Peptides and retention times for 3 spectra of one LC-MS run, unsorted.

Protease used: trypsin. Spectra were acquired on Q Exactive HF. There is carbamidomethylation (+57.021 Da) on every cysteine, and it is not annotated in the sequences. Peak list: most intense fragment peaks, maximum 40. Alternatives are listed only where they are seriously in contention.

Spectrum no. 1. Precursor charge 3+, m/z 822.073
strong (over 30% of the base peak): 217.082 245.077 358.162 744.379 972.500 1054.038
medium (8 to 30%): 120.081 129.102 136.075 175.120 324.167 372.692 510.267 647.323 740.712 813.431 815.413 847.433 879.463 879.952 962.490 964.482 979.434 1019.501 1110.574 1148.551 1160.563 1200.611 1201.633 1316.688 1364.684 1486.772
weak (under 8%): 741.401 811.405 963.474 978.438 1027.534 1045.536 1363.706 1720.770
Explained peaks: {"y1": 175.120, "y4": 510.267, "y5": 647.323, "y5^2": 324.167, "y6": 744.379, "y6^2": 372.692, "y7": 815.413, "y8": 962.490, "y9": 1019.501, "y10": 1148.551, "y15^2": 879.463, "y16^2": 972.500, "y17^2": 1054.038, "y18^2": 1110.574, "b2": 245.077, "b3": 358.162, "b9": 1160.563, "y14-NH3^2": 813.431, "a2": 217.082, "F immonium": 120.081, "Y immonium": 136.075}
Candidate: DELYWDKPIREGFAPHTAYR
ID confidence: firm, 99%
Retention time: 85.5 min

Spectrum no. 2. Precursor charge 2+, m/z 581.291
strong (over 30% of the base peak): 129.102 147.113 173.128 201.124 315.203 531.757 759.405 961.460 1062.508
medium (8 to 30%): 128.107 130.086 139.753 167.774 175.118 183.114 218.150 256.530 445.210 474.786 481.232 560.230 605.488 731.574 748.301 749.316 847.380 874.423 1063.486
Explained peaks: {"y1": 147.113, "y2": 218.150, "y3": 315.203, "y7": 759.405, "y8": 874.423, "y9": 961.460, "y9^2": 481.232, "y10": 1062.508, "y10^2": 531.757, "b2": 201.124, "b8": 847.380, "y1-H2O": 129.102, "y1-NH3": 130.086, "b2-H2O": 183.114, "a2": 173.128}
Candidate: VTSDSKNDPAK
ID confidence: firm, 99%
Retention time: 10.3 min

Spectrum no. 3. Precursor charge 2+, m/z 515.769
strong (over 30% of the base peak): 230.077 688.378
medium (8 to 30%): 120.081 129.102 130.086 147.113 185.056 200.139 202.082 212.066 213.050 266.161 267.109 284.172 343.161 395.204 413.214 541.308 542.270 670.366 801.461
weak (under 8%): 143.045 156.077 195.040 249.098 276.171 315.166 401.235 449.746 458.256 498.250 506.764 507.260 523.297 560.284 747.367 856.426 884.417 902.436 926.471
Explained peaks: {"y1": 147.113, "y2": 284.172, "y3": 413.214, "y4": 541.308, "y5": 688.378, "y6": 801.461, "y6^2": 401.235, "y7^2": 458.256, "b2": 230.077, "b3": 343.161, "b6": 747.367, "b7": 884.417, "y1-H2O": 129.102, "y1-NH3": 130.086, "y2-H2O": 266.161, "y3-H2O": 395.204, "y4-H2O": 523.297, "y5-H2O": 670.366, "y7-NH3^2": 449.746, "b2-H2O": 212.066, "b2-NH3": 213.050, "a2": 202.082, "a3": 315.166, "a7": 856.426, "prec-H2O^2": 506.764, "prec-NH3^2": 507.260, "internal EH-H2O": 249.098, "internal EH": 267.109, "internal FK": 276.171, "internal FKEH": 542.270, "F immonium": 120.081}
Candidate: DNIFKEHK
ID confidence: firm, 99%
Retention time: 31.2 min